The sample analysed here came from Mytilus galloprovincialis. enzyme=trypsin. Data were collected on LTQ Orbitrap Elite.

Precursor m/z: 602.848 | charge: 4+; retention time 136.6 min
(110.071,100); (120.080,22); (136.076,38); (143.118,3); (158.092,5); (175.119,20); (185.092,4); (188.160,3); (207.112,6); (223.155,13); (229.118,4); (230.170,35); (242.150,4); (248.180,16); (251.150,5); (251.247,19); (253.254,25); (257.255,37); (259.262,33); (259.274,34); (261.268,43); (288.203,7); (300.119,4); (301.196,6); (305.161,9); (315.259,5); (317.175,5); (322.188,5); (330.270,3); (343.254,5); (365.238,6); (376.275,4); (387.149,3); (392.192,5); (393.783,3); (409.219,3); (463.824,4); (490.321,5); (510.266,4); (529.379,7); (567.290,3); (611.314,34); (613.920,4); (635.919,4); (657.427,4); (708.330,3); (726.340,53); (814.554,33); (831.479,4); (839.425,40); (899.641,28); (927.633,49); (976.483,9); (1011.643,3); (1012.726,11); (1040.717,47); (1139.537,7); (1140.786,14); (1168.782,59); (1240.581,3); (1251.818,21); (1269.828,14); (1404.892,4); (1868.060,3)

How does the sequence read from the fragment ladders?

The precursor appears at m/z 602.848 with charge 4+; its neutral mass is 2407.363 Da.

We read the y series from the C-terminus, starting from water plus a proton (19.018):
y1 175.119: +156.101 = R
y2 322.188: +147.069 = F
y3 409.219: +87.031 = S
y4 510.266: +101.047 = T
y5 611.314: +101.048 = T
y6 726.340: +115.026 = D
y7 839.425: +113.085 = L/I
y8 976.483: +137.058 = H
y9 1139.537: +163.054 = Y
Step from the last y ion to MH+: 1268.83 = an unread stretch

From the N-terminus, the b series, with one proton (1.007) as its origin:
b1 343.254: +342.247 = L/I with the terminal +229.16
b3 814.554: +471.300 = a gap that fits K(+229.16) + N (order open)
b4 927.633: +113.079 = L/I
b5 1040.717: +113.084 = L/I
b6 1168.782: +128.065 = Q
b7 1269.828: +101.046 = T

Sequence with mass gaps: (tmt)-L<471.300>LLQTYHLDTTSFR. Leu and Ile weigh the same, so both are written L.

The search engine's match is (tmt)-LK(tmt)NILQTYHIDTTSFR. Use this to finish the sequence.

471.300 Da is K(tmt)N, whose residues add up to 471.301.
The whole peptide comes to 2407.363 Da, against 2407.363 measured.

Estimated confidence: 0.99
Fragment annotation: 110.071 = Imm-H, 1168.782 = b6, 726.340 = y6, 927.633 = b4, 1040.717 = b5, 839.425 = y7, 136.076 = Imm-Y, 230.170 = whole tag, 611.314 = y5, 814.554 = b3, 899.641 = a4, 120.080 = Imm-F, 1251.818 = b7-H2O, 175.119 = y1, 1269.828 = b7, 1140.786 = a6, 223.155 = internal HI-CO, 1012.726 = a5, 976.483 = y8, 305.161 = y2-NH3, 1139.537 = y9, 343.254 = b1, 251.150 = internal HI, 392.192 = y3-NH3, 158.092 = y1-NH3, 322.188 = y2, 315.259 = a1, 242.150 = internal LQ, 510.266 = y4, 229.118 = internal ID, 708.330 = y6-H2O, 409.219 = y3